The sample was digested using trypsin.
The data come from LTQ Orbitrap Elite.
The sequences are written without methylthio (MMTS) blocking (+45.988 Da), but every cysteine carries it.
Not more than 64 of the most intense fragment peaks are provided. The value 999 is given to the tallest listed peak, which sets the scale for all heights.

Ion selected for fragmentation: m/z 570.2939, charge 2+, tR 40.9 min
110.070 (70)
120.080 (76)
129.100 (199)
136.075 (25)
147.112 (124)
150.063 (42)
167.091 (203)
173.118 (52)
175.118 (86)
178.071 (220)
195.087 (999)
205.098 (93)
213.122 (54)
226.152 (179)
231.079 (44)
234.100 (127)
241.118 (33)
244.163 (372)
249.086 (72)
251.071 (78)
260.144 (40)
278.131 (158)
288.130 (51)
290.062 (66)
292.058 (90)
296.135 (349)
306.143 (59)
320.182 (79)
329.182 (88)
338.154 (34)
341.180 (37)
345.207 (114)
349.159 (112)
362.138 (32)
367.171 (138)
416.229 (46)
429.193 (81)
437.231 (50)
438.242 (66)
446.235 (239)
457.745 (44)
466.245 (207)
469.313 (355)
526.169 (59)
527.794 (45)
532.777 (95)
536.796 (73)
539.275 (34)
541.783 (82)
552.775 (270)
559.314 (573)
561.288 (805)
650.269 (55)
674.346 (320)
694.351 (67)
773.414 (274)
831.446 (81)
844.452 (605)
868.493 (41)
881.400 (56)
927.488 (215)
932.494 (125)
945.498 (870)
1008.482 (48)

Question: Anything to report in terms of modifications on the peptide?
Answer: The answer is no.

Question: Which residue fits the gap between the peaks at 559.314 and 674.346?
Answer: Delta = 115.032; match: aspartate (D) (residue mass 115.027).

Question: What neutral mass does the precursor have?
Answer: By the relation M = (m/z − 1.00728) × 2, M is 1138.573 Da.

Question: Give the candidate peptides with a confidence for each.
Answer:
1) GHTAVDIPSSR - 99%

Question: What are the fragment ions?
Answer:
y1 175.118
y4 446.235
y5 559.314
y6 674.346
y7 773.414
y8 844.452
y9 945.498
y10 2+ 541.783
b2 195.087
b3 296.135
b4 367.171
b5 466.245
b7 694.351
y9-H2O 927.488
y10-H2O 2+ 532.777
b4-H2O 349.159
a2 167.091
a5 438.242
precursor-H2O 2+ 561.288
Imm-H 110.070

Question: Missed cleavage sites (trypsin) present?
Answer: The peptide contains none.

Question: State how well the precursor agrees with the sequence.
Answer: The theoretical m/z is 570.2938, which gives an error of +0.1 ppm.